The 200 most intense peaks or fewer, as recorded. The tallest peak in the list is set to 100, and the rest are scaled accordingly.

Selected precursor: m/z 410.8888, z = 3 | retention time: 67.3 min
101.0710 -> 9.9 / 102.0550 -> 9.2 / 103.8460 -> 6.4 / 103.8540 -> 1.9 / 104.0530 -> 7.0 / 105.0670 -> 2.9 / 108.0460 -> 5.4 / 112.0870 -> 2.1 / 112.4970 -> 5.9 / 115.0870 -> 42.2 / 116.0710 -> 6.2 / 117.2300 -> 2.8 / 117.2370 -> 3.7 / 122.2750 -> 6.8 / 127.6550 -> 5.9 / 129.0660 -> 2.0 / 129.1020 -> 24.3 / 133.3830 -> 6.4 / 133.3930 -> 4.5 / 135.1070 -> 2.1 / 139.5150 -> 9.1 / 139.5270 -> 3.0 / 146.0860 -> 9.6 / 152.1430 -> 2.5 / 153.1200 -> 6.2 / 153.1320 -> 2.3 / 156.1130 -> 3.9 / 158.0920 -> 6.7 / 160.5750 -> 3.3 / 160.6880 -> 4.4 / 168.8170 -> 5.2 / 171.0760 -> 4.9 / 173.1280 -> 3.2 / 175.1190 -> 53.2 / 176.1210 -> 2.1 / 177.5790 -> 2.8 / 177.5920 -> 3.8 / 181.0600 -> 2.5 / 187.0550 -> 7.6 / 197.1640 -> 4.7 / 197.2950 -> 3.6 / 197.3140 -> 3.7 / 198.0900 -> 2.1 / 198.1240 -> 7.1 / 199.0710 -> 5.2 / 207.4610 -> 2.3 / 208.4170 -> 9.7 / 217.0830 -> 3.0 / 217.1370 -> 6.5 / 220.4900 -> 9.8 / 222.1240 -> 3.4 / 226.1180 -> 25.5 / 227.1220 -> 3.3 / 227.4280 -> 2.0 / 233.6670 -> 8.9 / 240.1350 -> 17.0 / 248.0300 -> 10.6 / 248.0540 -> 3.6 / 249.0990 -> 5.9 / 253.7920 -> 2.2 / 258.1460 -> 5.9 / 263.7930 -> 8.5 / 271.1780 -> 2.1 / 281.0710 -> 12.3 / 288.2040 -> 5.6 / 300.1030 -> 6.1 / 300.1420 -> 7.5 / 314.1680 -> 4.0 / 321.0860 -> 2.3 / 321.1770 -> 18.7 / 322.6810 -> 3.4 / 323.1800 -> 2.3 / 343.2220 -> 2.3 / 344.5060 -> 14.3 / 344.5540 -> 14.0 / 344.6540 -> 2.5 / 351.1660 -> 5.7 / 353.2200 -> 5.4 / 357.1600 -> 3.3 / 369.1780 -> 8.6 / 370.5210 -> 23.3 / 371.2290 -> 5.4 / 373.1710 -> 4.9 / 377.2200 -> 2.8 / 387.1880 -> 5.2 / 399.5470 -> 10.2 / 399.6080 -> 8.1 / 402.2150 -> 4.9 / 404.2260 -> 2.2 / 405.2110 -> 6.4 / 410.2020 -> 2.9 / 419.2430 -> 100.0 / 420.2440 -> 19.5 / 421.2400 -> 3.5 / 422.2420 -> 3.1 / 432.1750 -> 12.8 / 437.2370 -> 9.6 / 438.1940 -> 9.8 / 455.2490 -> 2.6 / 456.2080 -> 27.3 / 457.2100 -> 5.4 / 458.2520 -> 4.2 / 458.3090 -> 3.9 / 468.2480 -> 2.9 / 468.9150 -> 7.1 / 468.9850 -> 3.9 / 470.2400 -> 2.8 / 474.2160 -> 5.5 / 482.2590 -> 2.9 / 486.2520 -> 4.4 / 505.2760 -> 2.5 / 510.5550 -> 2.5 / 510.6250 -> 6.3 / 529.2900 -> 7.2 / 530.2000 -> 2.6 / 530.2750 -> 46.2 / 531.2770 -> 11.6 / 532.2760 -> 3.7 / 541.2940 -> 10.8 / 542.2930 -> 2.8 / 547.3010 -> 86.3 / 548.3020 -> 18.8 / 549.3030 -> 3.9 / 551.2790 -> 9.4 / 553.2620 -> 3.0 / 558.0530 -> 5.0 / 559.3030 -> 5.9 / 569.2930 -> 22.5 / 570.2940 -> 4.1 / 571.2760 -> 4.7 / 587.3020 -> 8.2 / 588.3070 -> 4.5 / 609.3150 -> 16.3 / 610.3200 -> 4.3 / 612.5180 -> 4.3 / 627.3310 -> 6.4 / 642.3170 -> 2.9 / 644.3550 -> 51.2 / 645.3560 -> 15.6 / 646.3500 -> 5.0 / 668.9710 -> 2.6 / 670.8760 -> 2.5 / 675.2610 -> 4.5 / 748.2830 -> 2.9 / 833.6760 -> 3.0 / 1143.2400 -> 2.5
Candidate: EKESLPQMLR (confidence 99%)
Modifications: none; Elemental formula: C52H91N15O17S; Calculated monoisotopic mass: 1229.6438 Da; Precursor mass error: +0.6 ppm; Cleavages seen: 8 of 9; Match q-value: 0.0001; Protein match: Glycerol-3-phosphate acyltransferase (plsB, P58130)
Fragment assignments: Imm-Q (101.0710); a1 (102.0550); Imm-M (104.0530); Imm-R-NH3 (112.0870); y1-NH3 (158.0920); y1 (175.1190); y1+i (176.1210); internal PQ-CO (198.1240); internal ES-H2O (199.0710); internal ES (217.0830); internal PQ (226.1180); internal PQ+i (227.1220); b2-H2O (240.1350); b2 (258.1460); y2-NH3 (271.1780); y2 (288.2040); y5-NH3²⁺ (314.1680); y5²⁺ (322.6810); y5²⁺+i (323.1800); internal PQM (357.1600); b3-H2O (369.1780); b3 (387.1880); y3-NH3 (402.2150); p-NH3³⁺ (405.2110); y3 (419.2430); y3+i (420.2440); b4-H2O (456.2080); b4-H2O+i (457.2100); internal LPQM (470.2400); b4 (474.2160); y4-H2O (529.2900); y4-NH3 (530.2750); y4-NH3+i (531.2770); y4-NH3+2i (532.2760); y4 (547.3010); y4+i (548.3020); y4+2i (549.3030); b5-H2O (569.2930); b5-H2O+i (570.2940); b5 (587.3020); b5+i (588.3070); y5-NH3 (627.3310); y5 (644.3550); y5+i (645.3560)

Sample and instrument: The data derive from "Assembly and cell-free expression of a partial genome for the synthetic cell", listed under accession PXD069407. A multicistronic plasmid carrying several genes relevant to a synthetic cell, forming a partial minimal genome, was expressed in the recombinant PURE cell-free system. PURE reactions (37 °C, 16 h) digested overnight with trypsin in ammonium bicarbonate; nano-LC C18 (50 cm, 105 min gradient) on Q Exactive Plus, data-dependent top-10 HCD. The sample: material: cell-free expression reaction (PURE system); time: 16 h at 37 °C; extract: tryptic digest. Peptides were generated by digestion with trypsin.